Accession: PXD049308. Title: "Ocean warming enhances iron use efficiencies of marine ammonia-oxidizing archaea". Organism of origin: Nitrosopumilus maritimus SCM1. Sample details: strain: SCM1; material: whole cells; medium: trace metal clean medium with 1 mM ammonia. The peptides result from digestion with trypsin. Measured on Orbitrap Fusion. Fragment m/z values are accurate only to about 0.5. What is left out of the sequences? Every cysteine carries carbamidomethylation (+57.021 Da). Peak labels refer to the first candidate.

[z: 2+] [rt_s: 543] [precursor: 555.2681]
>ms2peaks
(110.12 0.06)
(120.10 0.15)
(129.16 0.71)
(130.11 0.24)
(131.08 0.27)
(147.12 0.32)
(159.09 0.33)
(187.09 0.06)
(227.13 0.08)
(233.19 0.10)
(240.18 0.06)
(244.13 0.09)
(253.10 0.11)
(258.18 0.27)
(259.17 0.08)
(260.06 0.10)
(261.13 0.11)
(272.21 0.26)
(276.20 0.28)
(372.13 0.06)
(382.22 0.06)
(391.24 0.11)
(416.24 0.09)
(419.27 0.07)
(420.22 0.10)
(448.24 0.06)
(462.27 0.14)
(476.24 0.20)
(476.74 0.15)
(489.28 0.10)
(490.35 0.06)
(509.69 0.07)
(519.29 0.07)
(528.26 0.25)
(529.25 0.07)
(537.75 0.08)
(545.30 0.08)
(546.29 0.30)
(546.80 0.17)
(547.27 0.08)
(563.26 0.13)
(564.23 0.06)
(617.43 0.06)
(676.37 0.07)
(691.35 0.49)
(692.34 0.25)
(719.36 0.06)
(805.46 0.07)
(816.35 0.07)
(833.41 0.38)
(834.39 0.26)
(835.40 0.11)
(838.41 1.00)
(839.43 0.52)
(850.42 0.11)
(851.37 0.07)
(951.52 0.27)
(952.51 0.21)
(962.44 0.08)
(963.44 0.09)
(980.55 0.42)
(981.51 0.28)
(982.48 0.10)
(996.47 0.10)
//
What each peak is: immonium H = 110.12, immonium F = 120.10, y(1)-18 = 129.16, a(2) = 131.08, y(1) = 147.12, b(2) = 159.09, a(3) = 244.13, y(2)-18 = 258.18, b(3) = 272.21, y(2) = 276.20, y(3) = 391.24, b(4) = 419.27, y(7)^2 = 476.24, y(4) = 528.26, y(4) iso1 = 529.25, precursor-18^2 = 546.29, y(5) = 691.35, y(5) iso1 = 692.34, b(6) = 719.36, b(7)-18 = 816.35, y(6) = 838.41, y(6) iso1 = 839.43, y(7) = 951.52, y(7) iso1 = 952.51, b(8) = 963.44
Interpretation: SAIFYHDEK
Reliability: 0.99
Alternatives: -
Chemical formula: C51H72N12O16
Monoisotopic mass: 1108.5189 Da
Precursor error: +2.5 ppm
Matched intensity: 59%
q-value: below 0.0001
From protein: Peptide methionine sulfoxide reductase MsrA (msrA, A9A3F9)